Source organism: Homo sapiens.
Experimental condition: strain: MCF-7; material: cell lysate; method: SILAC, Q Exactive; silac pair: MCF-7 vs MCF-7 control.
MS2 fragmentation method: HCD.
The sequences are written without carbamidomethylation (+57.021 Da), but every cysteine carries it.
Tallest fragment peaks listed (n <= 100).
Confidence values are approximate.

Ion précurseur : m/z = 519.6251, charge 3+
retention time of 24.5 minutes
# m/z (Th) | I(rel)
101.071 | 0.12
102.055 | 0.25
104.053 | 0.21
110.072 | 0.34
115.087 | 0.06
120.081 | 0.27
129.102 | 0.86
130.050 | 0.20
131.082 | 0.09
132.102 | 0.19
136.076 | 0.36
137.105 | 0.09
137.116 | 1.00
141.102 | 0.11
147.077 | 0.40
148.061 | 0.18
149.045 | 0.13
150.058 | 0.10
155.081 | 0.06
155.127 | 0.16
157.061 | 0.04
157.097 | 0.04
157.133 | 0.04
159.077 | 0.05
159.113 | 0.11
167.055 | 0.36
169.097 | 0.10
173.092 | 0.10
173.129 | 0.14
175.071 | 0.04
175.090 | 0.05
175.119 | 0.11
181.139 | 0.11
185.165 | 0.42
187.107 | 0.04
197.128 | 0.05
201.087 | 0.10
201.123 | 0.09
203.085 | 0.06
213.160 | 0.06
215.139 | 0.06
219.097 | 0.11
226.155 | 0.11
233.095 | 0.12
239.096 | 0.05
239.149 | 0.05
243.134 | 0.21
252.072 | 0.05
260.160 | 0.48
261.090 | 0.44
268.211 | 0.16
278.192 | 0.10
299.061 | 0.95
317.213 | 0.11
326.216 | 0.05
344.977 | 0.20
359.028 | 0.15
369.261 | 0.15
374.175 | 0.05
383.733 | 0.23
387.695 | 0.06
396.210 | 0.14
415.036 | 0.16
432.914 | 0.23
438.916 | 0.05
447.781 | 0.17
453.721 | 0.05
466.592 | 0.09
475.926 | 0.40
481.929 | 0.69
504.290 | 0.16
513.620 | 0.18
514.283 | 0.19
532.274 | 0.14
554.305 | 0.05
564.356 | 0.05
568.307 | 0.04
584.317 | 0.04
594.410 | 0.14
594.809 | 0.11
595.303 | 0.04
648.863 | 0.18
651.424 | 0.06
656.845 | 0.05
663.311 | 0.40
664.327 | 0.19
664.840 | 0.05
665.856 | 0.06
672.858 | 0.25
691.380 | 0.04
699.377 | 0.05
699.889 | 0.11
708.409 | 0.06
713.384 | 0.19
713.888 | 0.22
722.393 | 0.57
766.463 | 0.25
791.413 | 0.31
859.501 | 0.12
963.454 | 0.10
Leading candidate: LVRPKGDKMRDEL (prob. 99%)
Precursor mass error: +1.9 ppm
Share of listed intensity explained: 35%
Measured neutral mass: 1555.853 Da
Order not shown by the fragments: P4-K5, R10-D11
Fragment assignments: 102.055 Imm-E; 104.053 Imm-M; 132.102 y1; 185.165 a2; 213.160 b2; 243.134 y2-H2O; 317.213 b6-H2O²⁺; 326.216 b6²⁺; 369.261 b3; 383.733 b7²⁺; 387.695 y6-NH3²⁺; 396.210 y6²⁺; 447.781 b8²⁺; 453.721 y7²⁺; 481.929 y12³⁺; 504.290 b9-H2O²⁺; 513.620 prec-H2O³⁺; 532.274 y4; 594.410 b5; 594.809 y10²⁺; 648.863 b11²⁺; 651.424 b6; 663.311 y5; 672.858 y11²⁺; 713.384 b12²⁺; 713.888 y12-NH3²⁺; 722.393 y12²⁺; 766.463 b7; 791.413 y6; 963.454 y8